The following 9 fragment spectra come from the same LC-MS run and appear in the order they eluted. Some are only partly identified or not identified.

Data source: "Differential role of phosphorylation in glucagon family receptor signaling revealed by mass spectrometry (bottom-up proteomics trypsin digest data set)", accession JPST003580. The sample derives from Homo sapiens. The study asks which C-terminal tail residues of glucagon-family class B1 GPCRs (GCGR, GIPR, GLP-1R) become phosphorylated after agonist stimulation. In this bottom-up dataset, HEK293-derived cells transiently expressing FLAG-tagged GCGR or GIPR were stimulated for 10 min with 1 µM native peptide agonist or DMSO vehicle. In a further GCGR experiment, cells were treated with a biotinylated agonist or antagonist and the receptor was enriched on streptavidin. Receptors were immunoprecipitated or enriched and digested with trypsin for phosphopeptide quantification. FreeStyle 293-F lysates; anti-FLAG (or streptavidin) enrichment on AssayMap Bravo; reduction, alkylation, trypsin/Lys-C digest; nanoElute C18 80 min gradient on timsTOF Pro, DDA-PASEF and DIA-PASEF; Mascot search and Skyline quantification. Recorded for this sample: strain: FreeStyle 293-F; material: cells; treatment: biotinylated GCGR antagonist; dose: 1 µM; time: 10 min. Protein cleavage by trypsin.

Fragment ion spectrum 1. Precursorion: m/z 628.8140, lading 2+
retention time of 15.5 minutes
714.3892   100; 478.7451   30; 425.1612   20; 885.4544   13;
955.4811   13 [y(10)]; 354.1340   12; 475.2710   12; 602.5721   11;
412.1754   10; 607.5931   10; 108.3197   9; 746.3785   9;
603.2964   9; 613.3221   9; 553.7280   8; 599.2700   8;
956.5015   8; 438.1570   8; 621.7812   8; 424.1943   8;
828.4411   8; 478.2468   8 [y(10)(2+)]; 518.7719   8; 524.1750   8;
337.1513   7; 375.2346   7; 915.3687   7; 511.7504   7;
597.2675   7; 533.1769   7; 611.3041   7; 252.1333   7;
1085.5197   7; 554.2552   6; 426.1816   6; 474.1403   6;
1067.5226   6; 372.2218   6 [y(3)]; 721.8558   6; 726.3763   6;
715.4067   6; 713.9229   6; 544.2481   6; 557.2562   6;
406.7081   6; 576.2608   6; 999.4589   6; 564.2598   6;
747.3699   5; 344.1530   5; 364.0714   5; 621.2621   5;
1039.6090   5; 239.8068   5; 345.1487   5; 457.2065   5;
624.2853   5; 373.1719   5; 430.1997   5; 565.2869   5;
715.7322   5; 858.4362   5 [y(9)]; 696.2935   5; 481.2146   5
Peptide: ATEPAADTGAQPK, probability 0.90
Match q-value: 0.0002
Species: Homo sapiens
Precursor neutral mass: 1255.613 Da

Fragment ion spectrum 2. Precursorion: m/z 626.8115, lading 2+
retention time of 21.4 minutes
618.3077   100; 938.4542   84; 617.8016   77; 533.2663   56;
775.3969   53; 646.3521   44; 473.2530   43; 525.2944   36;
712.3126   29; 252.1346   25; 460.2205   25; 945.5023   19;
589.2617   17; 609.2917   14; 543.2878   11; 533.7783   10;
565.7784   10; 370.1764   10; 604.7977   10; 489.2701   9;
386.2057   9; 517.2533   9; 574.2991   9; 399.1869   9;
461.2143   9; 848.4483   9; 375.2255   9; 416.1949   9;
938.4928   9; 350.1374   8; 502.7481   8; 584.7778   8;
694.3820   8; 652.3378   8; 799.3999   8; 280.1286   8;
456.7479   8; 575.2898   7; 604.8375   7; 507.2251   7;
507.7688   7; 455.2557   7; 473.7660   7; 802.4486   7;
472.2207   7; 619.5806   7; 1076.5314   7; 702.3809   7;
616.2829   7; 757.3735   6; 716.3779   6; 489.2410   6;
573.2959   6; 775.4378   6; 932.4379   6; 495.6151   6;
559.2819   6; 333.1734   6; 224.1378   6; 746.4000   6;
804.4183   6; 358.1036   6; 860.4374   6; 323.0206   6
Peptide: none found
Precursor neutral mass: 1251.608 Da

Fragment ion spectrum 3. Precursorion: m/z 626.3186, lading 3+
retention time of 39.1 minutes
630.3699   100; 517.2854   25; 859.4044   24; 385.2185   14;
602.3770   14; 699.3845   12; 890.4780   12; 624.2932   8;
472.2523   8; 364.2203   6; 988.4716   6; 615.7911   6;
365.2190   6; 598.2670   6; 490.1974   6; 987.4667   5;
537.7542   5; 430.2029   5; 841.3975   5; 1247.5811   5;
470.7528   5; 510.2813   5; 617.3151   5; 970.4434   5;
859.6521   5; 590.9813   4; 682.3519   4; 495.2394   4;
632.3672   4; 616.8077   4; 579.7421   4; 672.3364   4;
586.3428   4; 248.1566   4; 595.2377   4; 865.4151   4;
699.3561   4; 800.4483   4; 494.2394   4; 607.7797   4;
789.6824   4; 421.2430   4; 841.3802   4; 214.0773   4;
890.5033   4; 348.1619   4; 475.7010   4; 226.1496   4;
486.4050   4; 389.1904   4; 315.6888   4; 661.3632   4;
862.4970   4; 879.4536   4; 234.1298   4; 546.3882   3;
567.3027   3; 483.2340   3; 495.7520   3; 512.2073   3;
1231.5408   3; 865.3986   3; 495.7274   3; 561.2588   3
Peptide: not identified
Precursor neutral mass: 1875.934 Da

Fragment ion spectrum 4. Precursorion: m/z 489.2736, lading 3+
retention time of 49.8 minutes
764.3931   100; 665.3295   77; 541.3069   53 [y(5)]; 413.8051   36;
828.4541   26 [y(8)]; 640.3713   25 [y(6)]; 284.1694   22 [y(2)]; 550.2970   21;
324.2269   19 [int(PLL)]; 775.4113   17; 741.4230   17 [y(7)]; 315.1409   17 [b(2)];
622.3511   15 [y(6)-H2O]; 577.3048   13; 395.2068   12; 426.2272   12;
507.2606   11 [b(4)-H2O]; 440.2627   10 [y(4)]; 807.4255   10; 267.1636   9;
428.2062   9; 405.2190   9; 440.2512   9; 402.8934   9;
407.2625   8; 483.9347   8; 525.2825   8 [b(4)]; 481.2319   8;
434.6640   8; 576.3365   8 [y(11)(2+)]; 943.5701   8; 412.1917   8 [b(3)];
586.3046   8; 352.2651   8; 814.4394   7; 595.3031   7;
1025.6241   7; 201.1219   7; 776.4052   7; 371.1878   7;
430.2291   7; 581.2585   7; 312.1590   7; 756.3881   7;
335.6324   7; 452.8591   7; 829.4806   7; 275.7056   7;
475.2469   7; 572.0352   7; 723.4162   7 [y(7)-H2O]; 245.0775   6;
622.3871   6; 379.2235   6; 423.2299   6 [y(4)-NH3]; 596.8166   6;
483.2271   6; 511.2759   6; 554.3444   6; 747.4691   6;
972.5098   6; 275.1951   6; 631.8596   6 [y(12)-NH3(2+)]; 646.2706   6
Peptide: WQPLLSTVTGVHK, probability 0.99
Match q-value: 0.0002
Precursor neutral mass: 1464.799 Da

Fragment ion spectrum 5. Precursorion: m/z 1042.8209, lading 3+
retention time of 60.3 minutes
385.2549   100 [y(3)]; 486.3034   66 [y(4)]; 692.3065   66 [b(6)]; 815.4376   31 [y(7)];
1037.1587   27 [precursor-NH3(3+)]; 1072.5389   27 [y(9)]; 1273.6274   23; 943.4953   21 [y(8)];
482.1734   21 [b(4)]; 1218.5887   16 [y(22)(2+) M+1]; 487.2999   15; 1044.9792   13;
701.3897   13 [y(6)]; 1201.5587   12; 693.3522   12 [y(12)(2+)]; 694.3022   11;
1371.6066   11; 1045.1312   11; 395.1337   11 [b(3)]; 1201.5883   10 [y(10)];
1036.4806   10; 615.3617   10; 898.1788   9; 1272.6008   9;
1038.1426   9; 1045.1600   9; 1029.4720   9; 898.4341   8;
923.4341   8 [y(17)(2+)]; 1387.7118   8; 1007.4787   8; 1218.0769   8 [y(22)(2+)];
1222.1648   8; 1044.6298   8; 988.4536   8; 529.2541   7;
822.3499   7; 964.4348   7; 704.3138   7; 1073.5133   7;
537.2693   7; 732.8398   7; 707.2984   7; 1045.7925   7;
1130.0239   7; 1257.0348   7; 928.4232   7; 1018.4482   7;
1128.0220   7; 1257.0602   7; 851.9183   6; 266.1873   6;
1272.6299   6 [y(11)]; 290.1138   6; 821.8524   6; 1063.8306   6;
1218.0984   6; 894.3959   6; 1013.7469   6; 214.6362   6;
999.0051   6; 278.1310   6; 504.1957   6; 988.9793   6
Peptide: YAC[+57.0215]SPLPSYLEGSGC[+57.0215]VIAEEQNSQTPLR, probability 0.90
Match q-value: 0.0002
Species: Homo sapiens
Precursor neutral mass: 3125.441 Da

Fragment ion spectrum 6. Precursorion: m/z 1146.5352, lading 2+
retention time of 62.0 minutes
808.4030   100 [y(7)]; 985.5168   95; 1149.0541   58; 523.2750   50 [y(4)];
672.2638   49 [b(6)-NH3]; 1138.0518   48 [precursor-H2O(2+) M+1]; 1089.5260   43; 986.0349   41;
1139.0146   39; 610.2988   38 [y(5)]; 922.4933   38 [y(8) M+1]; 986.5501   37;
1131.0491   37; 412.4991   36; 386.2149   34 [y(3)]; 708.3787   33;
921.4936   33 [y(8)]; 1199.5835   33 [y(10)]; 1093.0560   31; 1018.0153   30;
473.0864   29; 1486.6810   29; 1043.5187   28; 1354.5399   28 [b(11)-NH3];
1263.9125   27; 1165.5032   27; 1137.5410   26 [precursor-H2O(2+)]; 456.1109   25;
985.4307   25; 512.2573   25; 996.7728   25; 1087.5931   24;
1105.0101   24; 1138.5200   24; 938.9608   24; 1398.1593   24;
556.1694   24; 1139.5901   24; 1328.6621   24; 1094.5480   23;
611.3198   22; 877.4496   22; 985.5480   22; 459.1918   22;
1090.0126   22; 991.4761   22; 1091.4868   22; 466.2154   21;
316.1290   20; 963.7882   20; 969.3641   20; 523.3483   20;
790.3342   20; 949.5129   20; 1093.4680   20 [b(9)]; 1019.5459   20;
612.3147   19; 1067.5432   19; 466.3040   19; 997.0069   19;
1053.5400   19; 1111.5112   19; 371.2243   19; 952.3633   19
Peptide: DNTC[+57.0215]VVEFQFMLPTSHPNR, probability 0.90
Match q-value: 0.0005
Species: Homo sapiens
Precursor neutral mass: 2291.056 Da

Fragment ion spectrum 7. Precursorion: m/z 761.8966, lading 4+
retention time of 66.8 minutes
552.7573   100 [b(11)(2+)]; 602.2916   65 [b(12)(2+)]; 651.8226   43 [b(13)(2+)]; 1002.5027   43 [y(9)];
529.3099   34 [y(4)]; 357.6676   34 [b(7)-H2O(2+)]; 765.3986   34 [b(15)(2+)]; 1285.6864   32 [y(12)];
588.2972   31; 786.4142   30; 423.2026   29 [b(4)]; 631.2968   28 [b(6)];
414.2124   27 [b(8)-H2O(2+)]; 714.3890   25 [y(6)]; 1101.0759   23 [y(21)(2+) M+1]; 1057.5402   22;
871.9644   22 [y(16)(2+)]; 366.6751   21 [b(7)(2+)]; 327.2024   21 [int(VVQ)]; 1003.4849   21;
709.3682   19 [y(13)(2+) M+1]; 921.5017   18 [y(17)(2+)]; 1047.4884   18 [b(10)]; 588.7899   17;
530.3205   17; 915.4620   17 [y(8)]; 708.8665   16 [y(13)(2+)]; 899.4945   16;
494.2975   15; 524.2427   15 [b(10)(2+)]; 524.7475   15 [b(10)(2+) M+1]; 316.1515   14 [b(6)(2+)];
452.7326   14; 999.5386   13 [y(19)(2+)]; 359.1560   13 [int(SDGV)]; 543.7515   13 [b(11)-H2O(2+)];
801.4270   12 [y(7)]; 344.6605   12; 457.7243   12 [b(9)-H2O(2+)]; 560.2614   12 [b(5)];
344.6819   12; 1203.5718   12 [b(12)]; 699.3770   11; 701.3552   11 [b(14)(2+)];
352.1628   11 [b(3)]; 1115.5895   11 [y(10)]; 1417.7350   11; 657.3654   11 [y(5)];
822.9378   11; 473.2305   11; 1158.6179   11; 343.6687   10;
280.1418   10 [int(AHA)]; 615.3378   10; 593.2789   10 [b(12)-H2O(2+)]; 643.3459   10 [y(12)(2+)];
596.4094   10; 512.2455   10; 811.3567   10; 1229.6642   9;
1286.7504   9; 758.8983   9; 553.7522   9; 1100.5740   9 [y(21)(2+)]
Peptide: HVDAHATLSDGVVVQVMGLLSNSGQPERK, probability 0.99
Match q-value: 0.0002
Species: Homo sapiens
Precursor neutral mass: 3043.557 Da

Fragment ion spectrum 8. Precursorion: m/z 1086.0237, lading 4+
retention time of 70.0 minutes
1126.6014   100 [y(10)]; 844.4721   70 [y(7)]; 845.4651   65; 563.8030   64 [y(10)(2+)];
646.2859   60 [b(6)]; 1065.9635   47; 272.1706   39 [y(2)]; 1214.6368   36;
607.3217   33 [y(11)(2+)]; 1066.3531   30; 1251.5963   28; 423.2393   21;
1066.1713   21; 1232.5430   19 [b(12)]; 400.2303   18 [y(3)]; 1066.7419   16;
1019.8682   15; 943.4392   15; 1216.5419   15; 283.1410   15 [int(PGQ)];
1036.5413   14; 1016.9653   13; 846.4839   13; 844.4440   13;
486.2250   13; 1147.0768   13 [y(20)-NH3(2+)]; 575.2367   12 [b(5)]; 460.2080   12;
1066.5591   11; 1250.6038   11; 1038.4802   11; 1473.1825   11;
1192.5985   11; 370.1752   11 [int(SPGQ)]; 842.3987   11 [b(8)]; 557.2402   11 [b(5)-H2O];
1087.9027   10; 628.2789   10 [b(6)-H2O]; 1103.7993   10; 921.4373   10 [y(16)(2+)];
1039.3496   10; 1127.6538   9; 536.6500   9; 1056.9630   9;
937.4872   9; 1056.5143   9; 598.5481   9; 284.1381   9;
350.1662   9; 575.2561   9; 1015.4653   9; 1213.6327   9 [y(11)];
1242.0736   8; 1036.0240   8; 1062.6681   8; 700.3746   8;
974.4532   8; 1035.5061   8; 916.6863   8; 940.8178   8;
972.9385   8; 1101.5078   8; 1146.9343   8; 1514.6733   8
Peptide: TGTWEAPVDSSTSGLEQDVAQLNIAEQNWSPGQPSFLQPR, probability 0.90
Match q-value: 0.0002
Species: Homo sapiens
Precursor neutral mass: 4340.066 Da

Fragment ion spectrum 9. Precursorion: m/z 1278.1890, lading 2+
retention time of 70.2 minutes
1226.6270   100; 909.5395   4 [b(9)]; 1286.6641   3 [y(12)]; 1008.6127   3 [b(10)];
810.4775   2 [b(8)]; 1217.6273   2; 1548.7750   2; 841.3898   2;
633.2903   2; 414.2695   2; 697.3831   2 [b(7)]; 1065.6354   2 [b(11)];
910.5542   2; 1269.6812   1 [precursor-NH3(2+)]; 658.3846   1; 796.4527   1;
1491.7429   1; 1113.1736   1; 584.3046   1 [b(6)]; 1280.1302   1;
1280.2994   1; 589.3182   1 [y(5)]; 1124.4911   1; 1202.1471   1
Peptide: LGANEVLLVVGGFGSQQSPIDVVEK, probability 0.90
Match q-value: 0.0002
Species: Homo sapiens
Precursor neutral mass: 2554.363 Da